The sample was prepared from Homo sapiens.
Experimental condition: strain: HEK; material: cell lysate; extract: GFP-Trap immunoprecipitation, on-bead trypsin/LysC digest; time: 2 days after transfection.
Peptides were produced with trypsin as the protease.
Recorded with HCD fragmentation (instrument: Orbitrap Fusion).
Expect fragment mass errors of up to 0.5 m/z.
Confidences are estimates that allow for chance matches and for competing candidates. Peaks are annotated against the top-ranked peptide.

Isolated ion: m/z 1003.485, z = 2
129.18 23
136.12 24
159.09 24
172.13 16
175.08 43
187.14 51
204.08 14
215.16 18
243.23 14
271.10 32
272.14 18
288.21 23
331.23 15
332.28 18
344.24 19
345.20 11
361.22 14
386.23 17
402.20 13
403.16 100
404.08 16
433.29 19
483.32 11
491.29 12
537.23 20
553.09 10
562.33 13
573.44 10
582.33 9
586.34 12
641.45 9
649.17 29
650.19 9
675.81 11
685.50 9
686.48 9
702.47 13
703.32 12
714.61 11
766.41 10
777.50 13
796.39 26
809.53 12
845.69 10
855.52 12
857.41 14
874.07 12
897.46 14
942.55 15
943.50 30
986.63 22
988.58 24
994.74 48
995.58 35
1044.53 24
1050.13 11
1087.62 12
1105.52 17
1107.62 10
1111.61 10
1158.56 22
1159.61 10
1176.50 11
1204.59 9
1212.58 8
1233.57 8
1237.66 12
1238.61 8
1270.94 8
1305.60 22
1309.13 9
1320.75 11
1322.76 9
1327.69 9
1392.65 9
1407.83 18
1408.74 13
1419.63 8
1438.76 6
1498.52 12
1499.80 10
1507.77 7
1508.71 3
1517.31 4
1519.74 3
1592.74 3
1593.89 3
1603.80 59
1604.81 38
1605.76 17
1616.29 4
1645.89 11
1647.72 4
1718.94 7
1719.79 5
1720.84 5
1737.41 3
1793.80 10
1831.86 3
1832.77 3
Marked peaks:
175.08,y1+
361.22,y2+
855.52,y6+
942.55,y7+
1105.52,y8+
1233.57,y9+
1320.75,y10+
1407.83,y11+
1603.80,y13+
1718.94,y14+
288.21,b2+
403.16,b3+
686.48,b6+
1498.52,b13+
1645.89,b14+
1831.86,b15+
344.24,y2-NH3+
491.29,y3-NH3+
1087.62,y8-H2O+
271.10,b2-NH3+
386.23,b3-NH3+
483.32,b4-NH3+
582.33,b5-NH3+
994.74,precursor-H2O++
136.12,Imm-Y
159.09,Imm-W
404.08,b3+ isotope
1408.74,y11+ isotope
1604.81,y13+ isotope
1719.79,y14+ isotope
1832.77,b15+ isotope
Peptide call: MRDPVSSQYSSFLFWR
Confidence: 0.99
PTMs: none | Protein: Protein AF1q (MLLT11, Q13015) | Position in protein: 1-16 | Species: Homo sapiens | Neutral mass: 2004.955 Da | Stretches of unproven order: M1-R2, P4-V5, S11-L13